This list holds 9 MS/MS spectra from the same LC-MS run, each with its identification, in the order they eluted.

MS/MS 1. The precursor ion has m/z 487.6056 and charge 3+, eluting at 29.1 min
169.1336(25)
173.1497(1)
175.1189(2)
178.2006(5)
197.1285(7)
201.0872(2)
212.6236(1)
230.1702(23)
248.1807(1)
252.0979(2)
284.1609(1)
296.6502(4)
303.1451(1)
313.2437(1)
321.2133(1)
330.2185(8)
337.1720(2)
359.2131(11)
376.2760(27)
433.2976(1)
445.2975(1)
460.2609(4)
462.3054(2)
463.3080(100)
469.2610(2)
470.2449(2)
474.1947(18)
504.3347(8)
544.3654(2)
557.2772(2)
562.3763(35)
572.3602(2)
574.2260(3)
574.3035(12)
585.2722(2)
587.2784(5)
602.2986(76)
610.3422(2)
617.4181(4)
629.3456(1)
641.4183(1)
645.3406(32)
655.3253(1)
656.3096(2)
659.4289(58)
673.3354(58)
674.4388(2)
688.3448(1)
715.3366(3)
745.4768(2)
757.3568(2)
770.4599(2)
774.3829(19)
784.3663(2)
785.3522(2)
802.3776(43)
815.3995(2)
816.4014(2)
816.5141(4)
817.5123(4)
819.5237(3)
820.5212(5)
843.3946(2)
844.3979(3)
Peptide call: (+229.16)-EENAEPVSK(+229.16) (prob. 99%)
Formula: C57[13C]8H107N13[15N]2O22
Peaks accounted for: y1 376.28, y2 463.31, y3 562.38, y4 659.43, y4++ 330.22, b1 359.21, b3 602.30, b4 673.34, b5 802.38, y2-H2O 445.30, y3-H2O 544.37, y4-H2O 641.42, y4-H2O++ 321.21, y5-H2O 770.46, b2-H2O 470.24, b3-NH3 585.27, b4-H2O 655.33, b4-NH3 656.31, b5-H2O 784.37, b5-NH3 785.35, a2 460.26, a3 574.30, a4 645.34, a5 774.38, int(PV-CO) 169.13, int(PV) 197.13, int(AE) 201.09, int(PVS) 284.16, cleaved tag 230.17

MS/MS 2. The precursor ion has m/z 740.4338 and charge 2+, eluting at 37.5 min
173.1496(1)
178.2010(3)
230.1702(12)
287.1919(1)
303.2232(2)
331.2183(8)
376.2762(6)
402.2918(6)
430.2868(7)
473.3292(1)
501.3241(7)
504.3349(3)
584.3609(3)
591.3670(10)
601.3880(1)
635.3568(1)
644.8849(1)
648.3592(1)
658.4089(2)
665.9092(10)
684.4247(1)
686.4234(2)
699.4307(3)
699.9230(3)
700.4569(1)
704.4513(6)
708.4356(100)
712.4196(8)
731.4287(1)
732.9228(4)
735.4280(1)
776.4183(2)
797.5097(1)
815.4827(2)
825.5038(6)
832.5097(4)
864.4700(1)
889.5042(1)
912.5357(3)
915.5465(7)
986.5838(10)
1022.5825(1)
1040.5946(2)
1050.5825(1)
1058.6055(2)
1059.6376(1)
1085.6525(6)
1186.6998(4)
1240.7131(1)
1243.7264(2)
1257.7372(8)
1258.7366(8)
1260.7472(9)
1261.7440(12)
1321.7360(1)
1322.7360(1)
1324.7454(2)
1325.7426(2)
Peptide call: (+229.16)-TVAM(+15.99)QISQK(+229.16) (prob. 99%)
Formula: C58[13C]8H116N14[15N]2O19S
Peaks accounted for: y1 376.28, y2 504.33, y3 591.37, y4 704.45, y5 832.51, y7 1050.58, b1 331.22, b2 430.29, b3 501.32, b4 648.36, b5 776.42, b6 889.50, y5-NH3 815.48, y6-CH4SO 915.55, y7-CH4SO 986.58, y8-CH4SO 1085.65, b4-CH4SO 584.36, b5-CH4SO 712.42, b6-CH4SO 825.50, b7-CH4SO 912.54, b8-CH4SO 1040.59, a1 303.22, a2 402.29, a3 473.33, precursor-CH4SO++ 708.44, precursor-H2O++ 731.43, cleaved tag 230.17

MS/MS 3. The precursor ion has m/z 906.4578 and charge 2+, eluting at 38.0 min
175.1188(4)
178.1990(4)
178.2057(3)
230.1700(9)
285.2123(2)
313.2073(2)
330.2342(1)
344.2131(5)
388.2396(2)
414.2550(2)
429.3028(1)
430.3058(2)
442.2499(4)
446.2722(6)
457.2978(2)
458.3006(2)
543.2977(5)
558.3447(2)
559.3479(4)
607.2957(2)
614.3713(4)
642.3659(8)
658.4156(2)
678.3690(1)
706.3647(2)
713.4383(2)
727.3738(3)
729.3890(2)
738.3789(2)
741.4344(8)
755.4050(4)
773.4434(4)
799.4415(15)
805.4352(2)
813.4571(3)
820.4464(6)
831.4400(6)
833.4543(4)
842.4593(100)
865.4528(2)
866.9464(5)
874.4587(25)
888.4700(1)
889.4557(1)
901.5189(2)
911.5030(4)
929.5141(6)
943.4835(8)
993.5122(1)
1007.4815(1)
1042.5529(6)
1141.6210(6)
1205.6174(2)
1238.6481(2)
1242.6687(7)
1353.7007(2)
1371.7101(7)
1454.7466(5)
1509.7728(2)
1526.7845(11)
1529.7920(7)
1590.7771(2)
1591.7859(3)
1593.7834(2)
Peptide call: (+229.16)-M(+15.99)ETVVTSPM(+15.99)EGTIR (prob. 90%)
Formula: C72[13C]4H131N18[15N]O27S2
Peaks accounted for: y1 175.12, y4 446.27, y9 1007.48, y11 1205.62, b3 607.30, b4 706.36, b5 805.44, b7 993.51, y7-CH4SO 755.41, y9-CH4SO 943.48, y10-CH4SO 1042.55, y11-CH4SO 1141.62, y12-CH4SO 1242.67, y13-CH4SO 1371.71, b2-CH4SO 442.25, b3-CH4SO 543.30, b4-CH4SO 642.37, b5-CH4SO 741.43, b6-H2O 888.47, b7-CH4SO 929.51, a4 678.37, precursor-CH4SO++ 874.46, cleaved tag 230.17

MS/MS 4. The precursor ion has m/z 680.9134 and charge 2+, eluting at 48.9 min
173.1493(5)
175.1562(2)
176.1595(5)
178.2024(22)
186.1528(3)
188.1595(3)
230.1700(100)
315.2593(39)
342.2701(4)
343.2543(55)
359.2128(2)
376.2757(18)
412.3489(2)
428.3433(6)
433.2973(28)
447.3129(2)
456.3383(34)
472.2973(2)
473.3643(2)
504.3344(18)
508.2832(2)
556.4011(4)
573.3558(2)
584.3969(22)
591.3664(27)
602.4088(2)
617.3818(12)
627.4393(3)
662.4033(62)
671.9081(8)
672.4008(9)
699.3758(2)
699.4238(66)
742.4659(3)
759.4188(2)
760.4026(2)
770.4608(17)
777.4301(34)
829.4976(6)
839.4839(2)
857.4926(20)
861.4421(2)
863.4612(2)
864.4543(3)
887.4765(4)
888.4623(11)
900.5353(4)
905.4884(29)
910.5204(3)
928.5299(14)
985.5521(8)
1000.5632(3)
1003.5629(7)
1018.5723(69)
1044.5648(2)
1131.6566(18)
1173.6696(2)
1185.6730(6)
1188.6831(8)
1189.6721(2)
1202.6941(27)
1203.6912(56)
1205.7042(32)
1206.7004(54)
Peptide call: (+229.16)-ILQDASAGK(+229.16) (prob. 99%)
Formula: C54[13C]8H107N13[15N]2O18
Peaks accounted for: y1 376.28, y2 433.30, y3 504.33, y4 591.37, y5 662.40, y6 777.43, y7 905.49, y8 1018.57, b1 343.25, b2 456.34, b3 584.40, b4 699.42, b5 770.46, b6 857.49, b7 928.53, b8 985.55, y4-H2O 573.36, y6-H2O 759.42, y6-NH3 760.40, y7-H2O 887.48, y7-NH3 888.46, y8-H2O 1000.56, b6-H2O 839.48, b7-H2O 910.52, a1 315.26, a2 428.34, a3 556.40, a5 742.47, a6 829.50, a7 900.54, precursor-H2O++ 671.91, precursor-NH3++ 672.40, cleaved tag 230.17

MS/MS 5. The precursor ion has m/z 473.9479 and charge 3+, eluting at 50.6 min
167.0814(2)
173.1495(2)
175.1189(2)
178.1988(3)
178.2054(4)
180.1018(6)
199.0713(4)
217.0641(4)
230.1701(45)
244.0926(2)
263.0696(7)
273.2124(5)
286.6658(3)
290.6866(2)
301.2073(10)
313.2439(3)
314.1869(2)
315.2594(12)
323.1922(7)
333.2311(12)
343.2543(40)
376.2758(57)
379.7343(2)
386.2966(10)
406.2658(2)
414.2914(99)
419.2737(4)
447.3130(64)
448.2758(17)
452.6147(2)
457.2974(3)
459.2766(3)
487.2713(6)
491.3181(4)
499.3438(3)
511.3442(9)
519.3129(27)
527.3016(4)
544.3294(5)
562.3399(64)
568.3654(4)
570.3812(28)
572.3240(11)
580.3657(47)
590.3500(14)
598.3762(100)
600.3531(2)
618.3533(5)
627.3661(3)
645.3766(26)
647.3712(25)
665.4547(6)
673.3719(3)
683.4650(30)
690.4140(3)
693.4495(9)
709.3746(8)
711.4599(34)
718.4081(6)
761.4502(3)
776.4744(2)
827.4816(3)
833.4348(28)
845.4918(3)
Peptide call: (+229.16)-LAPSLM(+15.99)DAK(+229.16) (prob. 99%)
Formula: C57[13C]8H112N12[15N]2O18S
Peaks accounted for: y1 376.28, y2 447.31, y3 562.34, y4 709.37, b1 343.25, b2 414.29, b3 511.34, b4 598.38, b5 711.46, y3-H2O 544.33, y4-CH4SO 645.38, y6-CH4SO 845.49, b4-H2O 580.37, b5-H2O 693.45, a1 315.26, a2 386.30, a4 570.38, a5 683.47, precursor-CH4SO+++ 452.61, int(M(+15.99)D) 263.07, cleaved tag 230.17

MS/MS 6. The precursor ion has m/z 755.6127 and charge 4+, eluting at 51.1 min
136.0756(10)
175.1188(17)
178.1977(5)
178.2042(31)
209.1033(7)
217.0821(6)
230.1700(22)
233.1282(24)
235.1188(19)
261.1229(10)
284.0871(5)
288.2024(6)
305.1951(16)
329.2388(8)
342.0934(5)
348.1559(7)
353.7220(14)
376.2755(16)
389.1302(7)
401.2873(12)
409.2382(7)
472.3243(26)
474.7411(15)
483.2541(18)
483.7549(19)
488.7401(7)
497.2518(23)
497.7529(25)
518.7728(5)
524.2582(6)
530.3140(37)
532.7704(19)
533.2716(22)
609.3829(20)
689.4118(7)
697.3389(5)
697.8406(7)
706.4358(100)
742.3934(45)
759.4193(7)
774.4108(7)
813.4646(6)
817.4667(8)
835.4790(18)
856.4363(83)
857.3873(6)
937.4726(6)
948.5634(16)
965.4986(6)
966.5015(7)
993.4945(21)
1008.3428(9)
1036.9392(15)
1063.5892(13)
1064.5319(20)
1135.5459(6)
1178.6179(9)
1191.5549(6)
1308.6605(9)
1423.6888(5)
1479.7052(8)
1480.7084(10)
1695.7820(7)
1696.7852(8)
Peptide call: (+229.16)-VSNPDNHAPYSEGDEDDLEPHAIIR (prob. 99%)
Formula: C126[13C]4H196N35[15N]O47
Peaks accounted for: y1 175.12, y2 288.20, y3 401.29, y4 472.32, y5 609.38, y5++ 305.20, y6 706.44, y6++ 353.72, y7 835.48, y8 948.56, y9 1063.59, y10 1178.62, y13 1479.71, y15 1695.78, b1 329.24, b3 530.31, b5 742.39, b6 856.44, b7 993.49, b7++ 497.25, b8 1064.53, b8++ 532.77, y6-NH3 689.41, y7-H2O 817.47, y7-H2O++ 409.24, b7-NH3++ 488.74, b8-NH3++ 524.26, b11-H2O++ 697.34, a7 965.50, int(HA) 209.10, int(SE) 217.08, int(PY-CO) 233.13, int(PH) 235.12, int(PY) 261.12, int(PYS) 348.16, int(SEGD) 389.13, immonium Y 136.08, cleaved tag 230.17, b7++ iso1 497.75, b8++ iso1 533.27, b11-H2O++ iso1 697.84, y13 iso1 1480.71, y15 iso1 1696.79

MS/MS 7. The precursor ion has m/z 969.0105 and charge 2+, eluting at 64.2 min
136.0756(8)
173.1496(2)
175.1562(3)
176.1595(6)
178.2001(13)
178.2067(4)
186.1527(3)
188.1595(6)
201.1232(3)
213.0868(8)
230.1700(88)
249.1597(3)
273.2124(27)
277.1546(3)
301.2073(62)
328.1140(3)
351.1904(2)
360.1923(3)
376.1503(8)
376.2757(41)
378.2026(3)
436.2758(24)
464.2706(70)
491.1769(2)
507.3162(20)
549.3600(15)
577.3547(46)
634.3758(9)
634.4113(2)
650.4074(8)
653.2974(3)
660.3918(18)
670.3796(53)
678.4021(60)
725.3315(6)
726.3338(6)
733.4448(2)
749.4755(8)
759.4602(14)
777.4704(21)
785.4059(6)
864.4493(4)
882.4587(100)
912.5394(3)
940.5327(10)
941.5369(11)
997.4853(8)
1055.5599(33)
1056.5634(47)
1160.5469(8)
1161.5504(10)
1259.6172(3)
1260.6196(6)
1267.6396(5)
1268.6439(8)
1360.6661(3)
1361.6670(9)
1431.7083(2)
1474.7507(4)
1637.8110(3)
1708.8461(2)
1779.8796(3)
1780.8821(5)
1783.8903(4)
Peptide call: (+229.16)-AYLTVYDPDYMK(+229.16) (prob. 99%)
Formula: C85[13C]8H139N15[15N]2O25S
Peaks accounted for: y1 376.28, y2 507.32, y3 670.38, y4 785.41, y5 882.46, y6 997.49, y7 1160.55, y8 1259.62, y9 1360.67, b1 301.21, b2 464.27, b3 577.35, b4 678.40, b5 777.47, b6 940.53, b7 1055.56, b9 1267.64, y5-H2O 864.45, b4-H2O 660.39, b5-H2O 759.46, a1 273.21, a2 436.28, a3 549.36, a4 650.41, a5 749.48, a6 912.54, int(TV) 201.12, int(DP) 213.09, int(YL-CO) 249.16, int(YL) 277.15, int(DPD) 328.11, int(YLT-H2O) 360.19, int(YDP) 376.15, int(YLT) 378.20, int(YDPD) 491.18, immonium Y 136.08, cleaved tag 230.17, b6 iso1 941.54, y7 iso1 1161.55

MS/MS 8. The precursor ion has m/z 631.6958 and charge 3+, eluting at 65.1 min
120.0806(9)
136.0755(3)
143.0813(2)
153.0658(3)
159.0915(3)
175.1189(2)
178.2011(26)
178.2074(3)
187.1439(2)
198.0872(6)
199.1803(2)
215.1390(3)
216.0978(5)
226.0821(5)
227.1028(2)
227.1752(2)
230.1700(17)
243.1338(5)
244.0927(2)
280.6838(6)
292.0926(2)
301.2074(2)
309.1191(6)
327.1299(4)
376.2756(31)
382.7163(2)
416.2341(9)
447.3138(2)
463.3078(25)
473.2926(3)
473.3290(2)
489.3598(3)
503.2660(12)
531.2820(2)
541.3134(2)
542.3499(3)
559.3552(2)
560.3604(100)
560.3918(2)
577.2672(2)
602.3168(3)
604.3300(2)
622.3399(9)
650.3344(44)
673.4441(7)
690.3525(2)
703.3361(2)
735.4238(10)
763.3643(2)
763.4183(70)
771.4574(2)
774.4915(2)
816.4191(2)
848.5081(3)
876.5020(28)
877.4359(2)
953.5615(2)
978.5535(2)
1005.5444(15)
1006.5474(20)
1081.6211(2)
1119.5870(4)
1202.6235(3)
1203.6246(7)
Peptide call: (+229.16)-ADSFLLENTLPSK(+229.16) (prob. 99%)
Formula: C80[13C]8H143N17[15N]2O26
Peaks accounted for: y1 376.28, y2 463.31, y3 560.36, y3++ 280.68, y4 673.44, y5 774.49, b1 301.21, b2 416.23, b3 503.27, b4 650.33, b5 763.42, b6 876.50, b7 1005.54, b8 1119.59, y3-H2O 542.35, b9-H2O 1202.62, a4 622.34, a5 735.42, a6 848.51, int(TL-CO) 187.14, int(NT-H2O) 198.09, int(LL-CO) 199.18, int(TL) 215.14, int(NT) 216.10, int(EN-H2O) 226.08, int(LL) 227.18, int(LE) 243.13, int(EN) 244.09, immonium F 120.08, cleaved tag 230.17

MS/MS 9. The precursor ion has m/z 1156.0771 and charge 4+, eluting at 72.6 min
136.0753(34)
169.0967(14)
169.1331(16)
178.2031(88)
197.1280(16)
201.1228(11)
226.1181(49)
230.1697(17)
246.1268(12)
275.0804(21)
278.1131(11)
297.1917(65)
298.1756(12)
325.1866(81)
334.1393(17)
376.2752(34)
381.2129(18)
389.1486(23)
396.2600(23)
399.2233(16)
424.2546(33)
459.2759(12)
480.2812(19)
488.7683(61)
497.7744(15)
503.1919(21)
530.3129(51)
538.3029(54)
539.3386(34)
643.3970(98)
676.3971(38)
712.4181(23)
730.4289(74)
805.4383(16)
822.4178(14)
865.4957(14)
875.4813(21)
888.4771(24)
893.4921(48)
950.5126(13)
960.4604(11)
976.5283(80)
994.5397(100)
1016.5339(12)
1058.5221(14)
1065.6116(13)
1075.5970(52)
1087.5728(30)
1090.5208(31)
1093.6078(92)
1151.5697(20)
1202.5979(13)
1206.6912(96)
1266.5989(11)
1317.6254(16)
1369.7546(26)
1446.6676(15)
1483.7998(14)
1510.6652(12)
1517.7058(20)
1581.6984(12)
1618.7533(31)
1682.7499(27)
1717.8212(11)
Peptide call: (+229.16)-ATGAISYTVLYNC(+57.02)LDFPAGVVPVTTVTAEDDAQM(+15.99)EHYK(+229.16) (prob. 99%)
Formula: C200[13C]8H320N46[15N]2O66S2
Peaks accounted for: y1 376.28, y2 539.34, y3 676.40, y4 805.44, y7 1151.57, y8 1266.60, y10 1510.67, y11 1581.70, y12 1682.75, y17++ 1090.52, b3 459.28, b4 530.31, b5 643.40, b6 730.43, b7 893.49, b8 994.54, b9 1093.61, b10 1206.69, b11 1369.75, b12 1483.80, y5-CH4SO 888.48, y6-CH4SO 1016.53, y7-CH4SO 1087.57, y8-CH4SO 1202.60, y9-CH4SO 1317.63, y10-CH4SO 1446.67, y11-CH4SO 1517.71, y12-CH4SO 1618.75, y13-CH4SO 1717.82, y17-CH4SO++ 1058.52, b6-H2O 712.42, b7-H2O 875.48, b8-H2O 976.53, b9-H2O 1075.60, a7 865.50, a9 1065.61, int(PA) 169.10, int(VP-CO) 169.13, int(VP) 197.13, int(IS) 201.12, int(PAG) 226.12, int(NC(+57.02)) 275.08, int(YN) 278.11, int(PVT) 298.18, int(PAGV) 325.19, int(C(+57.02)LD) 389.15, int(PVTT) 399.22, int(PAGVV) 424.25, int(NC(+57.02)LD) 503.19, immonium Y 136.08, cleaved tag 230.17

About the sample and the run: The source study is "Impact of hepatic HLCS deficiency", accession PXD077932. The biological material was derived from Mus musculus. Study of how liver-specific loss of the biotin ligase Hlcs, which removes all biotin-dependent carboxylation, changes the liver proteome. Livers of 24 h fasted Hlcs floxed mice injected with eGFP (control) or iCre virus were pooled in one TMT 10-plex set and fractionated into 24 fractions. Conditions of this sample: run type: fraction series; material: liver; genotype: Hlcs floxed; time: 24 h fasted; tmt mix: eGFP-injected control and iCre-injected Hlcs liver knockout; fraction: 7. For digestion, trypsin was used. The mass spectrometer used was Orbitrap Fusion Lumos, with HCD as the fragmentation method.